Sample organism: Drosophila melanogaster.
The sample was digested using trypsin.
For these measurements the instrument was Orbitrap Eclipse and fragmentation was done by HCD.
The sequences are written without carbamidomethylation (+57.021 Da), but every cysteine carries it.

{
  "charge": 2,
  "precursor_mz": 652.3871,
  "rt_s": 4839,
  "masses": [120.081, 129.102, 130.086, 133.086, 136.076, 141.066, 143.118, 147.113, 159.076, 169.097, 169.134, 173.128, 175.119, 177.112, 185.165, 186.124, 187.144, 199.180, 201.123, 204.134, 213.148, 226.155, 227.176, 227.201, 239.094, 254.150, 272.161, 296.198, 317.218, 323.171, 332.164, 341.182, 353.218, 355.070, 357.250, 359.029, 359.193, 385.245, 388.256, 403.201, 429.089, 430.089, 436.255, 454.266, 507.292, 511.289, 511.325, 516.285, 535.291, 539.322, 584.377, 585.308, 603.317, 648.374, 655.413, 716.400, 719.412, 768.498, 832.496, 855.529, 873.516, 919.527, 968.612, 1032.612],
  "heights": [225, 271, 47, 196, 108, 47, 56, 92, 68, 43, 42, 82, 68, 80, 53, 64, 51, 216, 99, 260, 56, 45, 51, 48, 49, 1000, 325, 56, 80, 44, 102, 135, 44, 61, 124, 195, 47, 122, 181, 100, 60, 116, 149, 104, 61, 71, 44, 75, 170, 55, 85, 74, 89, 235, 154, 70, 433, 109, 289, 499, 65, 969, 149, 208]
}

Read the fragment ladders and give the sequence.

Precursor m/z 652.3871, charge 2+, neutral mass 1302.760 Da.

y series (read from the C-terminus; start 19.018, water plus a proton):
y1 147.113: +128.095 = K
y2 204.134: +57.021 = G
y3 317.218: +113.084 = L/I
y4 388.256: +71.038 = A
y5 535.291: +147.035 = M(+15.99)
y6 648.374: +113.083 = L/I
y7 719.412: +71.038 = A
y8 832.496: +113.084 = L/I
y9 919.527: +87.031 = S
y10 1032.612: +113.085 = L/I
Step from the last y ion to MH+: 271.15 = a gap, left open

Stepping through the b ions from the N-terminus, beginning from a proton (1.007):
b2 159.076: +158.069 = a gap that could be A + S, or G + T
b3 272.161: +113.085 = L/I
b4 385.245: +113.084 = L/I

Reading, N- to C-terminus: (158.069 Da)LLSLALM[Oxidation]ALGK (unresolved stretches are given as masses). I and L are not distinguished.

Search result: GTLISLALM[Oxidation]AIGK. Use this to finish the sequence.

Gap 158.069 -> GT (158.069)
The peptide's calculated mass is 1302.758 Da.

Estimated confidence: very strong
Assigned peaks: 129.102 is y1-H2O; 130.086 is y1-NH3; 141.066 is b2-H2O; 147.113 is y1; 159.076 is b2; 173.128 is int IS-CO; 186.124 is y2-H2O; 199.180 is int LI-CO; 201.123 is int IS; 204.134 is y2; 227.176 is int LI; 254.150 is b3-H2O; 272.161 is b3; 317.218 is y3; 332.164 is int ALM[Oxidation]; 357.250 is a4; 385.245 is b4; 388.256 is y4; 403.201 is int ALM[Oxidation]A; 454.266 is b5-H2O; 535.291 is y5; 584.377 is y6-CH4SO; 648.374 is y6; 655.413 is y7-CH4SO; 719.412 is y7; 768.498 is y8-CH4SO; 832.496 is y8; 855.529 is y9-CH4SO; 919.527 is y9; 968.612 is y10-CH4SO; 1032.612 is y10